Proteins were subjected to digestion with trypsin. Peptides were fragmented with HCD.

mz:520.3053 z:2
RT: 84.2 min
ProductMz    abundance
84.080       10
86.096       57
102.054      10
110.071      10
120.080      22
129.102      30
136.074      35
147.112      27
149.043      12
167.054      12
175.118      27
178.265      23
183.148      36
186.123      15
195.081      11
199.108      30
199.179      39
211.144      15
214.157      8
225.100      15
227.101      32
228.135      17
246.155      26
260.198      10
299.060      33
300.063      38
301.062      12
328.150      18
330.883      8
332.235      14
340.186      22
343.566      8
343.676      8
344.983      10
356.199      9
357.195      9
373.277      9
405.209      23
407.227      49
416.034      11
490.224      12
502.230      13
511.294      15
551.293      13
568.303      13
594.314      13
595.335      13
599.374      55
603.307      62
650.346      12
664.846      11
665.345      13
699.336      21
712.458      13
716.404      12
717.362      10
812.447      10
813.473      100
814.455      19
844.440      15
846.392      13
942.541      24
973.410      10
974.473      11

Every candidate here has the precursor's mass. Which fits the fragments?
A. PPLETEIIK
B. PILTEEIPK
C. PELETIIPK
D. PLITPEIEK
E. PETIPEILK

E, sequence PETIPEILK.

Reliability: 99%
Peak labels: imm L/I at 86.096, y5 at 599.374, b2 at 227.101, a2 at 199.108, y1-H2O at 129.102, y1 at 147.112, y8 at 942.541, internal IPE at 340.186, b3 at 328.150, p-H2O++ at 511.294, y6 at 712.458, imm E at 102.054, imm K-NH3 at 84.080, y2 at 260.198, y3 at 373.277